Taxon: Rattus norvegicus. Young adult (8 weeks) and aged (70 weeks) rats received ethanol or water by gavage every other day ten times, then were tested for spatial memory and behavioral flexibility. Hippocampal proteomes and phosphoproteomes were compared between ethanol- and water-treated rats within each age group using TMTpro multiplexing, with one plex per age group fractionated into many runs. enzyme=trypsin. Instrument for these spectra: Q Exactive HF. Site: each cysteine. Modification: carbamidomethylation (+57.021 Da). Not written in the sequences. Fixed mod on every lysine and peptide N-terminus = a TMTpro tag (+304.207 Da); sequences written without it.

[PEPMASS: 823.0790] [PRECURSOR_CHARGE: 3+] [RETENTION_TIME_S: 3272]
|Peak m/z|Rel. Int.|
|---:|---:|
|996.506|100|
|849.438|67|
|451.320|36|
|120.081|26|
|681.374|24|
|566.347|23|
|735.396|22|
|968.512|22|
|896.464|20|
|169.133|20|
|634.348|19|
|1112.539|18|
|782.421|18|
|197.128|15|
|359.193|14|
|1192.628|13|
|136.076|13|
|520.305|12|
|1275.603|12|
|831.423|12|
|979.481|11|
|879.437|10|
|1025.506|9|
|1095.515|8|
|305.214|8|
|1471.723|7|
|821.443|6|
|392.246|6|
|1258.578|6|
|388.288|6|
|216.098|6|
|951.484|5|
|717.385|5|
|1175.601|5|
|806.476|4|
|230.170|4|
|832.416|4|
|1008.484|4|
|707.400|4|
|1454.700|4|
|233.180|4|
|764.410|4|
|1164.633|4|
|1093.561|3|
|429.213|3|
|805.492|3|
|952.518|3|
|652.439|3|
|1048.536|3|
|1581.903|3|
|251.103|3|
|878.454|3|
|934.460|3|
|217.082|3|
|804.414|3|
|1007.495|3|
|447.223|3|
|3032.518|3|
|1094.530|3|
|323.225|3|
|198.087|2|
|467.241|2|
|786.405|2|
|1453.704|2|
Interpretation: SQNTNFPVYSENTDDK (secure)
Modifications: only the fixed ones
Chemical formula: C94[13C]14H165N23[15N]4O38
Monoisotopic mass: 2466.2160 Da
Precursor mass error: -0.3 ppm
Matched intensity: 90%
Cleavages seen: 15 of 15
Protein's organism: Rattus norvegicus
Peak assignments: 451.320 (y1), 566.347 (y2), 681.374 (y3), 782.421 (y4), 896.464 (y5), 1025.506 (y6), 1112.539 (y7), 1275.603 (y8), 1471.723 (y10), 392.246 (b1), 520.305 (b2), 634.348 (b3), 735.396 (b4), 849.438 (b5), 996.506 (b6), 1093.561 (b7), 1192.628 (b8), 764.410 (y4-H2O), 878.454 (y5-H2O), 879.437 (y5-NH3), 1007.495 (y6-H2O), 1008.484 (y6-NH3), 1094.530 (y7-H2O), 1095.515 (y7-NH3), 1258.578 (y8-NH3), 1453.704 (y10-H2O), 1454.700 (y10-NH3), 717.385 (b4-H2O), 831.423 (b5-H2O), 832.416 (b5-NH3), 979.481 (b6-NH3), 1175.601 (b8-NH3), 707.400 (a4), 821.443 (a5), 968.512 (a6), 1164.633 (a8), 169.133 (internal-PV-CO), 197.128 (internal-PV), 198.087 (internal-NT-H2O), 216.098 (internal-NT), 217.082 (internal-SE), 251.103 (internal-YS), 447.223 (internal-PVYS), 120.081 (imm. F), 136.076 (imm. Y), 305.214 (tag ion)